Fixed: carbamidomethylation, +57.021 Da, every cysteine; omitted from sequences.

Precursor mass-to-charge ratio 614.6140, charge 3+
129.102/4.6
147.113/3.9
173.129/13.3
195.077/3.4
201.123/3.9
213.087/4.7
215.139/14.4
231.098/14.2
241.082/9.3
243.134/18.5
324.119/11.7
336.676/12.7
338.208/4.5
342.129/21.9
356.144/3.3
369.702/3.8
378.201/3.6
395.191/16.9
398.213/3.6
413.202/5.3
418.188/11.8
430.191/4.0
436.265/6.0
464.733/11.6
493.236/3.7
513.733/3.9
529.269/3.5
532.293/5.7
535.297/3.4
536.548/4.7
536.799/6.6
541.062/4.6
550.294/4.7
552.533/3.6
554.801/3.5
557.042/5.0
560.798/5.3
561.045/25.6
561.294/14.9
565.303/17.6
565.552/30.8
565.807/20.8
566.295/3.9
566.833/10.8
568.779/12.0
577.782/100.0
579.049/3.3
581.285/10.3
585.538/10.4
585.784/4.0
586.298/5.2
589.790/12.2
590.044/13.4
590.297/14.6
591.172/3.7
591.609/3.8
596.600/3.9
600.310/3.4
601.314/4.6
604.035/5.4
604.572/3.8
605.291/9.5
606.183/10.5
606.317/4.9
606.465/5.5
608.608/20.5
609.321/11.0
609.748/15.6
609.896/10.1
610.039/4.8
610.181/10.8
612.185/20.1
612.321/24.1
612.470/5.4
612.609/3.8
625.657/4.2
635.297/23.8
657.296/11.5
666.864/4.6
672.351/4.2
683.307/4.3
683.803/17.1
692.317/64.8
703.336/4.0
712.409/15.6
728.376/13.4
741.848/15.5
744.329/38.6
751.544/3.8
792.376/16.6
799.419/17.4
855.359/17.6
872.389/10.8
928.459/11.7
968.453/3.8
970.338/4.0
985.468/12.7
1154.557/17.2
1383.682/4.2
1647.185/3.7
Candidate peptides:
* EETVNDPEEAGHRSGSK	0.99
Molecular formula: C73H116N24O32 | Calculated mass: 1840.8187 Da | Matched intensity: 37% | Bond coverage: 10 of 16 | Precursor neutral mass: 1840.820 Da | Stretches of unproven order: P7-E8, G11-R13, S14-S16
Matched peaks: 129.102 [y1-H2O] | 147.113 [y1] | 231.098 [a2] | 241.082 [b2-H2O] | 342.129 [b3-H2O] | 356.144 [int(PEE)] | 378.201 [y4] | 430.191 [int(TVND)] | 464.733 [y9++] | 568.779 [y11-H2O++] | 577.782 [y11++] | 608.608 [p-H2O+++] | 635.297 [y12++] | 683.307 [y13-H2O++] | 683.803 [y13-NH3++] | 692.317 [y13++] | 728.376 [y7] | 741.848 [y14++] | 792.376 [y15++] | 799.419 [y8] | 928.459 [y9] | 1154.557 [y11]

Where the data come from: The analysed material came from Homo sapiens. Recorded for this sample: strain: U2OS; treatment: hydroxyurea; time: 24 h; extract: His10-SUMO-2 conjugate purification (denaturing). Cleaved with trypsin. These are HCD spectra.